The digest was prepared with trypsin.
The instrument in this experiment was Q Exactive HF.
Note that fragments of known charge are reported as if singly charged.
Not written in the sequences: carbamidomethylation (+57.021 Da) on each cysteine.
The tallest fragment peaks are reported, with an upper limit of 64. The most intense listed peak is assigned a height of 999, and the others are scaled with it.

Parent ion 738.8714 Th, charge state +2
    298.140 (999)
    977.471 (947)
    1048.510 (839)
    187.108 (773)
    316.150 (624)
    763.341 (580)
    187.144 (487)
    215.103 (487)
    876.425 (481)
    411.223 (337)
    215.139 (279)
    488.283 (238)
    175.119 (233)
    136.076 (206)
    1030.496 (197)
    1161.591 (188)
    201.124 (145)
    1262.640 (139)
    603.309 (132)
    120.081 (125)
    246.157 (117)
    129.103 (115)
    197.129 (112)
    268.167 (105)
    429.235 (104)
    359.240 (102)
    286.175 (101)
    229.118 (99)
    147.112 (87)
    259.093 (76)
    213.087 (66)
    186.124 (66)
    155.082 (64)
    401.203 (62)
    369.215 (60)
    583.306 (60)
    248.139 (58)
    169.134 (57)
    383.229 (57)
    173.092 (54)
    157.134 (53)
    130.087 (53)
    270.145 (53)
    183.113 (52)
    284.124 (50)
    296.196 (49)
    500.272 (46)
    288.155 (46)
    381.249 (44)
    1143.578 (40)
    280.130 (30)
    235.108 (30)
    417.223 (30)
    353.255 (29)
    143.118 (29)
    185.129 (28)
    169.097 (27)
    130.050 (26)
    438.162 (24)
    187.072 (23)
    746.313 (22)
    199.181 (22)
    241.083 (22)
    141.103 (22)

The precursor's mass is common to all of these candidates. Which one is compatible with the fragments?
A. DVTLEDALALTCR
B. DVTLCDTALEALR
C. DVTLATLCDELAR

Choice C, DVTLATLCDELAR. Number of matched b and y ions: 7 for A, 9 for B and 15 for C.

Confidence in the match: very strong, 99%
Peak assignments: 175.119 y1+, 246.157 y2+, 359.240 y3+, 488.283 y4+, 603.309 y5+, 763.341 y6+, 876.425 y7+, 977.471 y8+, 1048.510 y9+, 1161.591 y10+, 1262.640 y11+, 215.103 b2+, 316.150 b3+, 429.235 b4+, 500.272 b5+, 746.313 y6-NH3+, 1030.496 y9-H2O+, 1143.578 y10-H2O+, 298.140 b3-H2O+, 411.223 b4-H2O+, 583.306 b6-H2O+, 187.108 a2+, 288.155 a3+, 155.082 int AT-H2O, 157.134 int LA-CO, 173.092 int AT, 183.113 int VT-H2O, 185.129 int LA, 187.144 int TL-CO, 197.129 int TL-H2O, 201.124 int VT, 215.139 int TL, 268.167 int TLA-H2O, 286.175 int TLA